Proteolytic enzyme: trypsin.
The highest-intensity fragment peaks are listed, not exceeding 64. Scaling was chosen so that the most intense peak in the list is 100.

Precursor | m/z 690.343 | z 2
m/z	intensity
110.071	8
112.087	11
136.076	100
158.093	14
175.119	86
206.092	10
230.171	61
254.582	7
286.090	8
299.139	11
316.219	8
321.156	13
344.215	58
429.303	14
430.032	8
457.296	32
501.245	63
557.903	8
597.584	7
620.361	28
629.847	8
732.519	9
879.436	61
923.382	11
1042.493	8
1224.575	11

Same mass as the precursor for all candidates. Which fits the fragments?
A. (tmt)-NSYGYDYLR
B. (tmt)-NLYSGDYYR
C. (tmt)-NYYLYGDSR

Which one? B, (tmt)-NLYSGDYYR.

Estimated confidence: 0.99
Assignments:
175.119 y_1
501.245 y_3
923.382 y_7
344.215 b_1
457.296 b_2
620.361 b_3
879.436 b_6
1042.493 b_7
158.093 y_1-17
321.156 y_2-17
316.219 a_1
429.303 a_2
112.087 imm(R-17)
136.076 imm(Y)
230.171 whole tag